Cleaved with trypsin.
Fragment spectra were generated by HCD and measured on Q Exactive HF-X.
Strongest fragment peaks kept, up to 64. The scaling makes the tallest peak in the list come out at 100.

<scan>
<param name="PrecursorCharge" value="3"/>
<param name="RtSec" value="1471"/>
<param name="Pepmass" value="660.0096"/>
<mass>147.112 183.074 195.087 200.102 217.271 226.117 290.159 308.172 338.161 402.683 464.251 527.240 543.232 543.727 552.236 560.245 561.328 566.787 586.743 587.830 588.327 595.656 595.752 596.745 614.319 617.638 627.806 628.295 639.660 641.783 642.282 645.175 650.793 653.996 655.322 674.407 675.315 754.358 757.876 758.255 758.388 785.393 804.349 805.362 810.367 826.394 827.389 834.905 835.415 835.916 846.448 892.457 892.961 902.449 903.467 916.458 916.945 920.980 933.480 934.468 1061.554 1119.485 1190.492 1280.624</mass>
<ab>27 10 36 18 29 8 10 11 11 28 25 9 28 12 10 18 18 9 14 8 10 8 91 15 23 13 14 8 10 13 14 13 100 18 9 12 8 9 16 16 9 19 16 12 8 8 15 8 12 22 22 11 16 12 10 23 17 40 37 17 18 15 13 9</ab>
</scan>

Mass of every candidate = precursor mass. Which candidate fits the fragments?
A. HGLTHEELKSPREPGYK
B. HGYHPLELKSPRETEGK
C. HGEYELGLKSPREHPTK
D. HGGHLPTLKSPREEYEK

Best fit: A
Totals of matched b and y ions: 19 for A, 6 for B, 5 for C and 5 for D.

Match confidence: near certain, 99%
Peak annotations: 920.980 [y16²⁺], 933.480 [y8], 195.087 [b2], 402.683 [b7²⁺], 147.112 [y1], 464.251 [y4], 614.319 [y16³⁺], 916.458 [b16²⁺], 846.448 [y7], 835.916 [y14²⁺], 785.393 [y13²⁺], 653.996 [parent-H2O³⁺], 1061.554 [y9], 757.876 [b13²⁺], 804.349 [b7], 892.961 [y15²⁺ iso1], 308.172 [b3], 338.161 [b6²⁺], 892.457 [y15²⁺], 290.159 [b3-H2O], 588.327 [y10²⁺ iso1], 566.787 [b10²⁺], 587.830 [y10²⁺], 675.315 [b6], 826.394 [b15-NH3²⁺], 834.905 [b15²⁺]